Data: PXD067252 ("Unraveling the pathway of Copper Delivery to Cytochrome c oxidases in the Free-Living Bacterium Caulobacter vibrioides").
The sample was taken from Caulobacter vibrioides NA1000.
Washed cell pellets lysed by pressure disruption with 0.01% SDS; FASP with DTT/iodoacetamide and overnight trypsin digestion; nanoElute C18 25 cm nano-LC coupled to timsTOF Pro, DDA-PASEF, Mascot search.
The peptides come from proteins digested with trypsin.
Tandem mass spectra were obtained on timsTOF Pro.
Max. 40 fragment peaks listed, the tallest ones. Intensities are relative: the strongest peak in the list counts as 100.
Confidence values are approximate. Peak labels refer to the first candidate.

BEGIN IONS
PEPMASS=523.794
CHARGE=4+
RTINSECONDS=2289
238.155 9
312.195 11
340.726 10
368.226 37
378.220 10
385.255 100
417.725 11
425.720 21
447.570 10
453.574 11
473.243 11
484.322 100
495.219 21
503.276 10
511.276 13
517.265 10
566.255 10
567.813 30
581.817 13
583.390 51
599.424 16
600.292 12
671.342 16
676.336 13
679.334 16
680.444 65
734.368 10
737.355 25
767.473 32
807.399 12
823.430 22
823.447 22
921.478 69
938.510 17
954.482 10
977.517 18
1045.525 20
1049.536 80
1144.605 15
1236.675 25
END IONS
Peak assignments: [(340.726, "y(6)(2+)"), (368.226, "y(3)-NH3"), (385.255, "y(3)"), (425.720, "b(7)(2+)"), (484.322, "y(4)"), (495.219, "internal-IEDH"), (581.817, "b(10)(2+)"), (583.390, "y(5)"), (600.292, "b(5)"), (680.444, "y(6)"), (737.355, "b(6)"), (767.473, "y(7)"), (921.478, "b(8)"), (1049.536, "b(9)"), (1144.605, "b(10)-H2O")]
Putative IDs: {"NKIEDHLAQIYSPVVPLR": "very high"}
Monoisotopic mass: 2091.1477 Da
Intensity explained: 64%
Bond coverage: 11 of 17
Organism: Caulobacter vibrioides
Precursor neutral mass: 2091.147 Da